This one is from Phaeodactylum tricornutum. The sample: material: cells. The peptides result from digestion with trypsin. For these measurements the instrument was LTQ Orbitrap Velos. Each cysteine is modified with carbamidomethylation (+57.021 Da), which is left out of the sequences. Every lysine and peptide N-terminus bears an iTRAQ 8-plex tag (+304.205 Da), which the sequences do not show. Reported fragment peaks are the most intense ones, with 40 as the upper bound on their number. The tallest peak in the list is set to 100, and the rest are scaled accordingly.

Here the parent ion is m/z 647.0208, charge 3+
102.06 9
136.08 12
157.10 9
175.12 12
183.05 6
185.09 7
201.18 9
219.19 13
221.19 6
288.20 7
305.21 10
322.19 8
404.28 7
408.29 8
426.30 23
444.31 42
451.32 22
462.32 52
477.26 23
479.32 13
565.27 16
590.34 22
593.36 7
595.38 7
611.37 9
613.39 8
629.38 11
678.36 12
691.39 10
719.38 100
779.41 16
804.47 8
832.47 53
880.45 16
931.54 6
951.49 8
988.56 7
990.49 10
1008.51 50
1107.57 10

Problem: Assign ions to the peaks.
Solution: 175.12 = y1 +R | 322.19 = y2 +F | 565.27 = y4 +NE | 678.36 = y5 +L | 779.41 = y6 +T | 880.45 = y7 +T | 951.49 = y8 +A | 1008.51 = y9 +G | 1107.57 = y10 +V | 477.26 = b2 +GD | 590.34 = b3 +L | 719.38 = b4 +Q(deam) | 832.47 = b5 +L | 931.54 = b6 +V | 988.56 = b7 +G | 990.49 = y9-H2O | 691.39 = a4 | 804.47 = a5 | 157.10 = internal VG | 102.06 = immonium E

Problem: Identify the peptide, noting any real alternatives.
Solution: GDLQ(deam)LVGATTLNEFR
Assignment confidence: firm

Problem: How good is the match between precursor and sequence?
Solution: Referenced to the computed m/z of 647.0194, the error is +2.1 ppm.

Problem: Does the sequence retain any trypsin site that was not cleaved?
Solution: None present.

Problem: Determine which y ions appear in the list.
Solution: y1, y2, y4, y5, y6, y7, y8, y9 and y10.

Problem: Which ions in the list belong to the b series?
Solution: b2, b3, b4, b5, b6 and b7.